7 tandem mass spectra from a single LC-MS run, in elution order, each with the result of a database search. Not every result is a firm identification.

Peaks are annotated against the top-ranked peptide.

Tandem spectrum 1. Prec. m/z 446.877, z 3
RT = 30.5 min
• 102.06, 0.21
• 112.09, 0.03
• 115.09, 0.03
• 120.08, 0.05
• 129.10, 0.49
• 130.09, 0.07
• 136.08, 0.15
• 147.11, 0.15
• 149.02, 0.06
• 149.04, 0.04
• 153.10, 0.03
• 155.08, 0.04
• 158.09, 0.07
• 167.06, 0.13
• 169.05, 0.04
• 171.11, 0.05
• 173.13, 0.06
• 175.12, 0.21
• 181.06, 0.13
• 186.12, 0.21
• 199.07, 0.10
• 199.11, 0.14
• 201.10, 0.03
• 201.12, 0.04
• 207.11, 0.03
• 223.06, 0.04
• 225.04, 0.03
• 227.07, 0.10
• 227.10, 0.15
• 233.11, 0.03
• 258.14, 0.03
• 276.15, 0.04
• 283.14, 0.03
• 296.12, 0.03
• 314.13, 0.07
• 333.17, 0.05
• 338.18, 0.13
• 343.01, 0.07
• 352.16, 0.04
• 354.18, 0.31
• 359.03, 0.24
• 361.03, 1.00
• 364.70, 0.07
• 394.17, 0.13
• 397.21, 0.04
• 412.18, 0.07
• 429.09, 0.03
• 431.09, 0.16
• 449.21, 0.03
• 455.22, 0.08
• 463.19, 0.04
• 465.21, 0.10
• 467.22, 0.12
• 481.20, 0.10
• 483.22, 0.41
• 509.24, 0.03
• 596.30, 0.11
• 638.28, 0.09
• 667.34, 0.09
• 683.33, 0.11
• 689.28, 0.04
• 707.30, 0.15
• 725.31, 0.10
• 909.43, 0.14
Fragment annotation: no ion series assigned
Top candidate: unidentified

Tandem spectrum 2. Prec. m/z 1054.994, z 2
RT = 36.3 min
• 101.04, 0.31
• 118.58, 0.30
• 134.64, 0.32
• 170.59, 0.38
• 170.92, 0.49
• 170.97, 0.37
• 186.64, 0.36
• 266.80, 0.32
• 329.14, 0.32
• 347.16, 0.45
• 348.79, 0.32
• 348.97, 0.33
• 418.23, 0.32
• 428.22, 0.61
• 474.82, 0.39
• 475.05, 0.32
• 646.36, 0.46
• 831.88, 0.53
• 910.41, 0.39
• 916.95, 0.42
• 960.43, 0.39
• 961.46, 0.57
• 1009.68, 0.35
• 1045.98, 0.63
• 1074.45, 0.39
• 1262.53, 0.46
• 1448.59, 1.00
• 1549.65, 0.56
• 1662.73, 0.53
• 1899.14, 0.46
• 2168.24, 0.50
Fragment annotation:
329.14	b(4)-H2O
347.16	b(4)
428.22	b(5)-H2O
646.36	y(6)
831.88	y(16)++
960.43	y(19)++
961.46	y(9)
1045.98	precursor-NH3++
1262.53	y(12)
1448.59	y(14)
1549.65	y(15)
1662.73	y(16)
Top candidate: TSTGVLTGEGEDEGEAGNTKR via the M+1 peak (probable)

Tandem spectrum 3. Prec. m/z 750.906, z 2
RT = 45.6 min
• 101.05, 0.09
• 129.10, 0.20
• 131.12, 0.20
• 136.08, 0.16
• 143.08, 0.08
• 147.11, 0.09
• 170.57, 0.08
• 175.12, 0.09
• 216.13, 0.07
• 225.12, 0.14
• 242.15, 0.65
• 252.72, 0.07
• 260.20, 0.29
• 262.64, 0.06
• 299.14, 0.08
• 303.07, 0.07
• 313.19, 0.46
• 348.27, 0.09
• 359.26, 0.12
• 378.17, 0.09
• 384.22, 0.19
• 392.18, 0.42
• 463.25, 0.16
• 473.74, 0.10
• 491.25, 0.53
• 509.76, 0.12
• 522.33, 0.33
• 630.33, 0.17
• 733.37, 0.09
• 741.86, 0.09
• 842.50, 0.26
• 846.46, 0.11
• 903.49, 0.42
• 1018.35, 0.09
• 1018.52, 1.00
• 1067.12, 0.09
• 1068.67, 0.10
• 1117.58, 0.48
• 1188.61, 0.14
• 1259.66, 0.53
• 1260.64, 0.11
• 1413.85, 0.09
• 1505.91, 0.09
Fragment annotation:
143.08	int. AA
175.12	y(1)
225.12	b(2)-NH3
242.15	b(2)
313.19	b(3)
384.22	b(4)
509.76	y(9)++
630.33	y(12)++
903.49	y(8)
1018.52	y(9)
1117.58	y(10)
1188.61	y(11)
1259.66	y(12)
Top candidate: LQAAVN(+0.98)GTAELEKR (secure)

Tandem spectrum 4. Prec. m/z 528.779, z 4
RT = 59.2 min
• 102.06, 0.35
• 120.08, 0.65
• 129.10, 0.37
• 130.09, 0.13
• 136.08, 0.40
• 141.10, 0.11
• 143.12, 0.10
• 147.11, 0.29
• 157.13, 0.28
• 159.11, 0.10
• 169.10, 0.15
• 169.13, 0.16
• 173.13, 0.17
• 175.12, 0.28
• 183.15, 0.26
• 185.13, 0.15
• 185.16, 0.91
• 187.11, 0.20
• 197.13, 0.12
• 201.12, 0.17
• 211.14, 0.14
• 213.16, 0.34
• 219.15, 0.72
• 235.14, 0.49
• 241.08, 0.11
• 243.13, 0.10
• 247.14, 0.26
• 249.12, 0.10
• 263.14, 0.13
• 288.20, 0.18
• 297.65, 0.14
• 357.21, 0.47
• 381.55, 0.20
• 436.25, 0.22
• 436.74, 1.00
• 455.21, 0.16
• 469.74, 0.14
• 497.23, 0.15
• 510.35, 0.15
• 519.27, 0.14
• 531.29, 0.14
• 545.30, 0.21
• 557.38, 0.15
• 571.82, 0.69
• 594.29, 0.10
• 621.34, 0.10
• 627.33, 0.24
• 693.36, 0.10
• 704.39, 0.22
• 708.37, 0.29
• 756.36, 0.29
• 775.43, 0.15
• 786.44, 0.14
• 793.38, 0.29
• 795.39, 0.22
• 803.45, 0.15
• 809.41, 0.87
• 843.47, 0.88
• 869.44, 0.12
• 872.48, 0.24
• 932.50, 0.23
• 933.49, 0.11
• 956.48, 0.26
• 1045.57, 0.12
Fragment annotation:
102.06	a(1)
129.10	y(1)-H2O
130.09	y(1)-NH3
147.11	y(1)
159.11	y(4)+++
197.13	y(5)+++
249.12	b(4)-H2O++
297.65	b(5)-H2O++
381.55	y(10)+++
497.23	b(4)-H2O
571.82	y(10)++
594.29	b(5)-H2O
693.36	b(6)-H2O
786.44	y(7)-NH3
803.45	y(7)
932.50	y(8)
Top candidate: EKQEPVEEPLEDVNSLKK via the M+1 peak (probable)

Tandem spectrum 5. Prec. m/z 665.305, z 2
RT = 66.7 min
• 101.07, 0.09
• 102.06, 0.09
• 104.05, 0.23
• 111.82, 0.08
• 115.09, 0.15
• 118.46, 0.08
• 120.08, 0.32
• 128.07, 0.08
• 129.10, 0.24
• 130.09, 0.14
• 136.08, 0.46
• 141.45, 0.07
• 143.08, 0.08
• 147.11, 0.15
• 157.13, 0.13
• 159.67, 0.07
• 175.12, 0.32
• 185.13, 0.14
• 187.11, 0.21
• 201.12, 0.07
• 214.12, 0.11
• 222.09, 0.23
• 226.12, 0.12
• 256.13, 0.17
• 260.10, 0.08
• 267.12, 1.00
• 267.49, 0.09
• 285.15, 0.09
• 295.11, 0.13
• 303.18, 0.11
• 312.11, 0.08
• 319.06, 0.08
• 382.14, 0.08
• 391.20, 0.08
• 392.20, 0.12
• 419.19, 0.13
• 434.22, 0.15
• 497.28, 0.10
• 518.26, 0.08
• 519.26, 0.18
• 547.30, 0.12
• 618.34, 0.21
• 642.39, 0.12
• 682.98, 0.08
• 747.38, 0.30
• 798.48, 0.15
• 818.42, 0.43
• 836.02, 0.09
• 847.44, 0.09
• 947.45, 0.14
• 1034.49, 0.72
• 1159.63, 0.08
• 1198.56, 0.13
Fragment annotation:
101.07	imm Q
102.06	imm E
104.05	imm M
136.08	imm Y
157.13	int. AL-CO
175.12	y(1)
185.13	int. AL
260.10	int. MQ
267.12	a(2)
295.11	b(2)
303.18	y(2)
382.14	b(3)
434.22	y(3)
547.30	y(4)
618.34	y(5)
747.38	y(6)
818.42	y(7)
947.45	y(8)
1034.49	y(9)
Top candidate: MYSEAEALMQR via the M+1 peak (secure)

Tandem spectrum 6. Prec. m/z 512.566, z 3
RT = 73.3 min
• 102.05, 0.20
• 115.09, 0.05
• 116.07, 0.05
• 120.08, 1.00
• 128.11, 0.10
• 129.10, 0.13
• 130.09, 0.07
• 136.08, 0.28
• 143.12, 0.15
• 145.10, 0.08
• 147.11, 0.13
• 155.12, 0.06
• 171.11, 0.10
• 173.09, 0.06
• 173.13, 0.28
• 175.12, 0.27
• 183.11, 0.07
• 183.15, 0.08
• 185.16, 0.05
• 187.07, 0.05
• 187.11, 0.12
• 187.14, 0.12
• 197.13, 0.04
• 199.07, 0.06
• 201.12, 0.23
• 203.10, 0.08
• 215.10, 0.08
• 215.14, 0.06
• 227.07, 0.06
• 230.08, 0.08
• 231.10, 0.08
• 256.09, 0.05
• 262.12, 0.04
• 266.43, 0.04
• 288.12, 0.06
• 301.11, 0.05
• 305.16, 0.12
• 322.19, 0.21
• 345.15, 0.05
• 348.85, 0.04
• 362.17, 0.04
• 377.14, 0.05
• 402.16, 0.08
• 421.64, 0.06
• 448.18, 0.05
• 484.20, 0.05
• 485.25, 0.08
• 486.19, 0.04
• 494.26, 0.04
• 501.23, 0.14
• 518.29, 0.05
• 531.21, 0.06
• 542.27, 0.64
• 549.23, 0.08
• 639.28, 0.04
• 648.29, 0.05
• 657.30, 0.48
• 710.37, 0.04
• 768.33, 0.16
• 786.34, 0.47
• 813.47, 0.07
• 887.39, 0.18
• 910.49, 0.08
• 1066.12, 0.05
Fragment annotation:
102.05	imm E
120.08	imm F
136.08	imm Y
145.10	int. TA-CO
173.09	int. TA
173.13	a(2)
175.12	y(1)
183.11	b(2)-H2O
187.07	int. AD
201.12	b(2)
203.10	int. TE-CO
230.08	int. DN
231.10	int. TE
262.12	int. NF
288.12	int. TAD
301.11	int. ADN
305.16	y(2)-NH3
322.19	y(2)
402.16	int. TADN
448.18	int. ADNF
484.20	b(5)-NH3
485.25	y(3)
501.23	b(5)
542.27	y(4)
639.28	y(5)-H2O
657.30	y(5)
768.33	y(6)-H2O
786.34	y(6)
887.39	y(7)
Top candidate: VTADNFTEDGYFR via the M+1 peak (secure)

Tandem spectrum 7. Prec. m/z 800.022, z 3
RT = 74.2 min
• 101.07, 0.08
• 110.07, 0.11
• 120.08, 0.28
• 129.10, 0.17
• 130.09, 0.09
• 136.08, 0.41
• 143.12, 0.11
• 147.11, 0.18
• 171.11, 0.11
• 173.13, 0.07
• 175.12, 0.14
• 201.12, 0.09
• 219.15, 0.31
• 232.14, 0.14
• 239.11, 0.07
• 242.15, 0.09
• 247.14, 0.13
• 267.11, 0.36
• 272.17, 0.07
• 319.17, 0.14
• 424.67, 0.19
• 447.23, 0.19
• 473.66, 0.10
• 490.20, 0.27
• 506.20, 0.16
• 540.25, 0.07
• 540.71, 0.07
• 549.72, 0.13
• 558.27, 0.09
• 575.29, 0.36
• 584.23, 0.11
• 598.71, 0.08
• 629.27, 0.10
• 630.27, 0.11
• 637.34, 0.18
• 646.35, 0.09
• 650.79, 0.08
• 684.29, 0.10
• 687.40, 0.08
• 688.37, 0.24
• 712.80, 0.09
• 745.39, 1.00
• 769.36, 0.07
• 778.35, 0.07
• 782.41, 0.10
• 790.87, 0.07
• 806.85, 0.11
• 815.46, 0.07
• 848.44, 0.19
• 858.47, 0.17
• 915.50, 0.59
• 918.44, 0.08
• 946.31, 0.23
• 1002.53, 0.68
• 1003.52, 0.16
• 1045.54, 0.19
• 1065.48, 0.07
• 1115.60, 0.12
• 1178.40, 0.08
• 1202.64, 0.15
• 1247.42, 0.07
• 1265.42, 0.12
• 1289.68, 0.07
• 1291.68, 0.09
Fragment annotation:
101.07	imm Q
110.07	imm H
136.08	imm Y
143.12	int. GL-CO
171.11	int. GL
173.13	int. SL-CO
175.12	y(1)
201.12	int. SL
232.14	y(2)
239.11	a(2)
242.15	int. LQ
267.11	b(2)
319.17	y(3)
424.67	b(9)-H3PO4++
447.23	y(4)
473.66	b(9)++
490.20	b(5)-H3PO4
506.20	b(10)-H3PO4++
549.72	b(11)-H3PO4++
575.29	y(5)
598.71	b(11)++
688.37	y(6)
745.39	y(7)
778.35	b(16)-H3PO4++
806.85	b(17)-H3PO4++
858.47	y(8)
915.50	y(9)
946.31	b(9)
1002.53	y(10)
1178.40	b(11)-H2O
1202.64	y(12)
1265.42	b(12)-H2O
1289.68	y(13)
Top candidate: HEPGS(+79.97)PGGM(+15.99)YSSLSGLGLQQSGR (favoured); or HEPGS(+79.97)P(+15.99)GGMYSSLSGLGLQQSGR (outside chance)
The site of the modification is ambiguous.

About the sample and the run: The sample derives from Marchantia polymorpha. Sample details: run type: fraction series; material: thallus with rhizoids; pooled conditions: Tak-1, Tak-2, Mpfer-1, Mpmri-1; extract: strong cation exchange fractionation; fraction: SCX fraction 6. Enzyme: trypsin. Recorded with HCD fragmentation (instrument: Q Exactive Plus).